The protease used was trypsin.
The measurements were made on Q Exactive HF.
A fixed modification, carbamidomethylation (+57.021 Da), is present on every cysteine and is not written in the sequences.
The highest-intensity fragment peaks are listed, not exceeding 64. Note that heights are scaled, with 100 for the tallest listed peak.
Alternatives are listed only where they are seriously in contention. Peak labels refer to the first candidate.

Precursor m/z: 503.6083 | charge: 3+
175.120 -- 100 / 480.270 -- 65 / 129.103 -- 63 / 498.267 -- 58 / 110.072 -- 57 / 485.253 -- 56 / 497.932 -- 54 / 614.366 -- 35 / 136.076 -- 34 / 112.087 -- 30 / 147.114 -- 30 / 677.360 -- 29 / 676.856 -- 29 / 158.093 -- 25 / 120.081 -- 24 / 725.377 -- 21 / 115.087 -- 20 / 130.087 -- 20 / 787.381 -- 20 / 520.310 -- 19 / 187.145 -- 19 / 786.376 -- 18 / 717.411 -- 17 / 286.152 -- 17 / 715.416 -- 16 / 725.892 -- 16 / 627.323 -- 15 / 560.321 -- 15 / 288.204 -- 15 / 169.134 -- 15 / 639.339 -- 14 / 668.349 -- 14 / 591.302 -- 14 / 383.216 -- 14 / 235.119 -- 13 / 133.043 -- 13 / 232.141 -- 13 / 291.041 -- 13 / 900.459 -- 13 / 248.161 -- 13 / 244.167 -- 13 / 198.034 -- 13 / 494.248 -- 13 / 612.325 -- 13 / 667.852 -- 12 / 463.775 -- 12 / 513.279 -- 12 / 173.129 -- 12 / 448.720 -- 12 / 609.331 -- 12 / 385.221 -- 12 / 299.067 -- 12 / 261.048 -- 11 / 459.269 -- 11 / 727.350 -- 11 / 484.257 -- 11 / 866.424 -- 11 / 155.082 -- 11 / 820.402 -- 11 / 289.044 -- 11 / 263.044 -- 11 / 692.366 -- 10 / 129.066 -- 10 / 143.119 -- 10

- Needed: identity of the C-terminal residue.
  R, that is, arginine.

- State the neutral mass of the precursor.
  Applying (m/z − 1.00728) × 3 yields 1507.803 Da.

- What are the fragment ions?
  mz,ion
175.120,y1
498.267,p-NH3+++ M+1
110.072,immonium H
497.932,p-NH3+++
112.087,immonium R-NH3
677.360,y11++ M+1
676.856,y11++
158.093,y1-NH3
120.081,b2-NH3++
627.323,y10++
639.339,b10++
668.349,y11-NH3++
232.141,y2
612.325,y5
667.852,b11++
513.279,b4
385.221,b3
459.269,y4
727.350,y6
866.424,y7-NH3

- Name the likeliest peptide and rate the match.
  RVEQIRDH[+15.9949]INGR
Reliability: 90%